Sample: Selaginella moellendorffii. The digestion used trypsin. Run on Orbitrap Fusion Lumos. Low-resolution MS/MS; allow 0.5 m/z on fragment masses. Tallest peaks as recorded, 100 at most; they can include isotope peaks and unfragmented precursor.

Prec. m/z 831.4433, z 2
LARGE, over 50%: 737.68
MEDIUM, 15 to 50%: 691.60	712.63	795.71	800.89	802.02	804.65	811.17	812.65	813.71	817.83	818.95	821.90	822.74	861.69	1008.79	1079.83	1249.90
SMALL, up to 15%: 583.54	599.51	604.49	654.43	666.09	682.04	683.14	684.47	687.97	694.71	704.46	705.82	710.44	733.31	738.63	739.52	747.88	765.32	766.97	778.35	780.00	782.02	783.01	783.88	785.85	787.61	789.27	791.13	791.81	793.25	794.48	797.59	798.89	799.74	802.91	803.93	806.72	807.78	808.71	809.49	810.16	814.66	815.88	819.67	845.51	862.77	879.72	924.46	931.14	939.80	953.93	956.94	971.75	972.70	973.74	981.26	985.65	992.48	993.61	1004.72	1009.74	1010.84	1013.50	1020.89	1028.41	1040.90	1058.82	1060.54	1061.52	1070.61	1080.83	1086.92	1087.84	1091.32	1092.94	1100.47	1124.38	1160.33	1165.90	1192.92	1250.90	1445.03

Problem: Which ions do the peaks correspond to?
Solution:
* 604.49 = y6+
* 691.60 = y7+
* 804.65 = y8+
* 861.69 = y9+
* 1008.79 = y10+
* 1079.83 = y11+
* 1192.92 = y12+
* 1249.90 = y13+
* 682.04 = y14++
* 583.54 = b6+
* 971.75 = b10+
* 1058.82 = b11+
* 1445.03 = b15+
* 787.61 = y8-NH3+
* 822.74 = precursor-H2O++
* 862.77 = y9+ 13C
* 1009.74 = y10+ 13C
* 1080.83 = y11+ 13C
* 1250.90 = y13+ 13C

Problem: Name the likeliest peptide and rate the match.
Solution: LADIGIAM(ox)GLSGTEVAK - 0.99

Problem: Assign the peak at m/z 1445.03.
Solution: Assignment for m/z 1445.03: b15+, i.e. the first 15 residues (LADIGIAMGLSGTEV), charge 1+.

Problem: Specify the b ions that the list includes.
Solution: b6, b10, b11 and b15.

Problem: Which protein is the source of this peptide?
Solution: P-type Ca(2+) transporter (SELMODRAFT_112465, D8SA88), residues 730 to 746 (shared; other genes: 1).